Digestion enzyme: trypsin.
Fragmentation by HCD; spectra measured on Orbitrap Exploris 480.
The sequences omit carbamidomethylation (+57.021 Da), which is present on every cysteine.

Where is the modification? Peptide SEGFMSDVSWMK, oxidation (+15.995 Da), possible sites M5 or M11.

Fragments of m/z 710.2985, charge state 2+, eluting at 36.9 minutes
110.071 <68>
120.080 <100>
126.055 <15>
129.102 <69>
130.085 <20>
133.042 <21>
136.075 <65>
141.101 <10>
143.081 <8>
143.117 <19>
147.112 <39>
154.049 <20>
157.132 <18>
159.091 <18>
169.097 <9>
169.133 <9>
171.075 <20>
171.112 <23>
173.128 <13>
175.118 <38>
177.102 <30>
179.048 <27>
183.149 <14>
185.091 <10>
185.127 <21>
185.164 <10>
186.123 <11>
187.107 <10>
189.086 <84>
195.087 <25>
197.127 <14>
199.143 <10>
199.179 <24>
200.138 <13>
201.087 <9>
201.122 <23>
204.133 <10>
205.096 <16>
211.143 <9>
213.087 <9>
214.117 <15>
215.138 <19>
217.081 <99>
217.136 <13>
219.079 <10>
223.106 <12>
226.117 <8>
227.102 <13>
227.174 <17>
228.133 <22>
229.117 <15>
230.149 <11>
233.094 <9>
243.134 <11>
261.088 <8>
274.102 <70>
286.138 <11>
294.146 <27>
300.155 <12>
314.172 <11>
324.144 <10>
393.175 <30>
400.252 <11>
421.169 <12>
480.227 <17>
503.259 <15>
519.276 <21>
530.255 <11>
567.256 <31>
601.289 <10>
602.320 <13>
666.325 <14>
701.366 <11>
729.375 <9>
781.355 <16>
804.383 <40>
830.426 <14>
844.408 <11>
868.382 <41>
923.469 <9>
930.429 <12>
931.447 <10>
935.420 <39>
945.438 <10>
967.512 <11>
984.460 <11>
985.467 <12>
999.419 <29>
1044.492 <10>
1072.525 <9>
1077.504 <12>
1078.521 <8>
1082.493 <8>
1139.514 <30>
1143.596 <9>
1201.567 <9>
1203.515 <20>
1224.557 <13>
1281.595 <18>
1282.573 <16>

Modified at M11: SEGFMSDVSWM(+15.99)K. Checked against y2 at 294.146, y4 at 567.256 and y7 at 868.382: M11 fits, no fit for M5.

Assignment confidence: firm, 99%
Fragment matches: 120.080 [Imm-F] | 129.102 [y1-H2O] | 130.085 [y1-NH3] | 147.112 [y1] | 159.091 [Imm-W] | 189.086 [a2] | 217.081 [b2] | 230.149 [y2-CH4SO] | 274.102 [b3] | 294.146 [y2] | 393.175 [a4] | 421.169 [b4] | 480.227 [y3] | 503.259 [y4-CH4SO] | 567.256 [y4] | 666.325 [y5] | 781.355 [y6] | 804.383 [y7-CH4SO] | 868.382 [y7] | 935.420 [y8-CH4SO] | 999.419 [y8] | 1082.493 [y9-CH4SO] | 1139.514 [y10-CH4SO] | 1203.515 [y10]
Likely co-fragmented peptide: VAGNVVENFEDIDKAPEER/3 at m/z 711.02, with 171.112 [b2] | 175.118 [y1] | 228.133 [b3] | 530.255 [y4] | 601.289 [y5] | 844.408 [y7] | 1072.525 [y9] | 1201.567 [y10]